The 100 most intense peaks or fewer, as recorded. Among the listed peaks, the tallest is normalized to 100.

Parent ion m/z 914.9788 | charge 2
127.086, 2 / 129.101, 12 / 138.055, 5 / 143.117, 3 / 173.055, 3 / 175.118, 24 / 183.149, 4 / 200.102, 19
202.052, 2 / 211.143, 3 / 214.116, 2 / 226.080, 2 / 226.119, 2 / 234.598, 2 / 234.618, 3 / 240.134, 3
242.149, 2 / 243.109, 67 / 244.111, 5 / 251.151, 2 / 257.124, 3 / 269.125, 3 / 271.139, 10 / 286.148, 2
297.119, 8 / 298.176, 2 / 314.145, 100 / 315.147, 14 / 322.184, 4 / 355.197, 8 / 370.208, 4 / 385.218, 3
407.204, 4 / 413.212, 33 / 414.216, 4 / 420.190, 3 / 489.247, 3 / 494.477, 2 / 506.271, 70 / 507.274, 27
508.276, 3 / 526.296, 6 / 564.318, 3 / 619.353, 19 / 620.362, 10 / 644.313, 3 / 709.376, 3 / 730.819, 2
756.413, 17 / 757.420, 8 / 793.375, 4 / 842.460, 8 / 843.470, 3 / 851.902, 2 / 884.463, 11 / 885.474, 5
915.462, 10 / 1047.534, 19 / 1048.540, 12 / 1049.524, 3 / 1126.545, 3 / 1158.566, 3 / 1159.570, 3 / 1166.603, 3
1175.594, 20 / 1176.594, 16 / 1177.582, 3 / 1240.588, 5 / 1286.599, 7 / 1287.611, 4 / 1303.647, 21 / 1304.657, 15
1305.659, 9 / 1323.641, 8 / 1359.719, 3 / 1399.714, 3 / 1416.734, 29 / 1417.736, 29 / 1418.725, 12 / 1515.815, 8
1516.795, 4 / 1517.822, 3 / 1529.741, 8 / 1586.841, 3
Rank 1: [Carbamyl]-AQAVLQQYQHLPSFR
Confidence: 0.99
Could also be: none
PTMs: carbamylation on the N-terminus | Calculated mass: 1827.9380 Da | Intensity explained: 80% | Protein match: Vacuolar protein sorting-associated protein 51 homolog (VPS51, Q9UID3) | Location: 206-220 | Measured neutral mass: 1827.943 Da
Identified fragments: 175.118 y1, 322.184 y2, 506.271 y4, 619.353 y5, 756.413 y6, 884.463 y7, 1047.534 y8, 1175.594 y9, 1303.647 y10, 1416.734 y11, 1515.815 y12, 1586.841 y13, 243.109 b2, 314.145 b3, 413.212 b4, 526.296 b5, 489.247 y4-NH3, 1158.566 y9-NH3, 1399.714 y11-NH3, 226.080 b2-NH3, 297.119 b3-NH3, 286.148 a3, 385.218 a4, 183.149 internal-LP-CO, 200.102 internal-QA, 211.143 internal-LP, 242.149 internal-LQ, 251.151 internal-HL, 257.124 internal-QQ, 298.176 internal-LPS, 370.208 internal-LQQ, 244.111 b2 M+1, 315.147 b3 M+1, 414.216 b4 M+1, 507.274 y4 M+1, 508.276 y4 M+2, 620.362 y5 M+1, 757.420 y6 M+1, 885.474 y7 M+1, 1048.540 y8 M+1, 1159.570 y9-NH3 M+1, 1176.594 y9 M+1, 1304.657 y10 M+1, 1305.659 y10 M+2, 1417.736 y11 M+1

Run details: The sample originates from Homo sapiens. Recorded for this sample: material: lung tissue; clinical group: lung squamous cell carcinoma tumor; method: label-free LC-MS/MS, Q Exactive, basic reversed-phase fractionation; fraction: bRPLC fraction 10. Enzyme: trypsin. The experiment used HCD for fragmentation.